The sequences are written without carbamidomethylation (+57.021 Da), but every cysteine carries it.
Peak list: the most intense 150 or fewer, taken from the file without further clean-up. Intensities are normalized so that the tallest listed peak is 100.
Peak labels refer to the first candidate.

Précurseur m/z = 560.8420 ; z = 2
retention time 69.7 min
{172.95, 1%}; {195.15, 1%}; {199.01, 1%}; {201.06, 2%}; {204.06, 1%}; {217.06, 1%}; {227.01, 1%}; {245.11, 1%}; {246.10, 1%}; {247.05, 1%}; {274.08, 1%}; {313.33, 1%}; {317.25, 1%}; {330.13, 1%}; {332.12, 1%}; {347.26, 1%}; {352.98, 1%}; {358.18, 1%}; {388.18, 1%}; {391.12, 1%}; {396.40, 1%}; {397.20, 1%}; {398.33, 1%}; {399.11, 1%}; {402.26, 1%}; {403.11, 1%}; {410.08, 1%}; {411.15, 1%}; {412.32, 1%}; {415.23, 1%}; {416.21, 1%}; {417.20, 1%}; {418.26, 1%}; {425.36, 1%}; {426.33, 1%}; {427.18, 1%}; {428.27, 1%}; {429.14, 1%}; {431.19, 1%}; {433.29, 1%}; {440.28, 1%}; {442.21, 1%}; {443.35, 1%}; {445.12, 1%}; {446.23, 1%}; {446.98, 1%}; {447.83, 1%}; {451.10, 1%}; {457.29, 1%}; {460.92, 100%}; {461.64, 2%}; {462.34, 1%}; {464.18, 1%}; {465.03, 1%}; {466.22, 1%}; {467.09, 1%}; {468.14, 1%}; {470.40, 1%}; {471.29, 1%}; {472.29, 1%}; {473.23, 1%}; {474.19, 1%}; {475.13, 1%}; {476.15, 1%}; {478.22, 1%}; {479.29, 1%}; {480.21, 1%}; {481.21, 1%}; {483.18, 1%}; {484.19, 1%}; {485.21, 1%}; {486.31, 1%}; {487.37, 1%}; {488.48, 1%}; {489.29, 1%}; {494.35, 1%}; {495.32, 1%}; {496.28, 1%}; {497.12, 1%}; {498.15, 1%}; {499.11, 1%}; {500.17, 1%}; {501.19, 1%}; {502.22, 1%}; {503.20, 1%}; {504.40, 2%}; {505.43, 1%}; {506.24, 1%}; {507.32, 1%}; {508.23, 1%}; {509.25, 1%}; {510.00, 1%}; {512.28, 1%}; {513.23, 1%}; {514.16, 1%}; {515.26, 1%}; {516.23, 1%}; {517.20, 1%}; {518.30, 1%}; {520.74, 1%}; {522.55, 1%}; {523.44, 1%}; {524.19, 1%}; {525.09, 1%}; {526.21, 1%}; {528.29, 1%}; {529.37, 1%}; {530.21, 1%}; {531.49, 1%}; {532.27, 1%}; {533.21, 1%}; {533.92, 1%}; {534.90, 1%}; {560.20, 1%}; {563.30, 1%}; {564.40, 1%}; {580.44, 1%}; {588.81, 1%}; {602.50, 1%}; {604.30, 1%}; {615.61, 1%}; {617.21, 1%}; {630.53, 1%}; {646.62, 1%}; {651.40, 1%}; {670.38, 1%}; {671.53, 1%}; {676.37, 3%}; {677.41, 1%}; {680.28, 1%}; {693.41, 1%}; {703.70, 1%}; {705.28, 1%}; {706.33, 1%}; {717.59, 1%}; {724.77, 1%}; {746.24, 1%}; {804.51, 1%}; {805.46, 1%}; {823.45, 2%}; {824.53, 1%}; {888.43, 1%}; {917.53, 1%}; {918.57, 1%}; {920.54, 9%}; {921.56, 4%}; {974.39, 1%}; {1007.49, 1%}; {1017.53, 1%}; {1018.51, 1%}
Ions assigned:
460.92 y8++
504.40 y9++
676.37 y6+
677.41 y6+ 13C
920.54 y8+
921.56 y8+ 13C
Sequence: LSPFLFVLGK
Chance of being right: 99%
Formula: C57H89N11O12
Error: +0.2 ppm
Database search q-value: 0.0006
From protein: Cation transporter (TCDM_06385, V5BC34)
Location: 67-76
Taxon: Trypanosoma cruzi
Order not fixed by the main ion series: P3-F4, L5-K10

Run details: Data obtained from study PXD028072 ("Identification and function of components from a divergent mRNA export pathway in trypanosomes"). The sample under study is from Trypanosoma cruzi Dm28c. Recorded for this sample: strain: Dm28c; genotype: wild type. Proteins were subjected to digestion with trypsin. MS/MS acquired on LTQ Orbitrap XL ETD. Expect fragment mass errors of up to 0.5 m/z.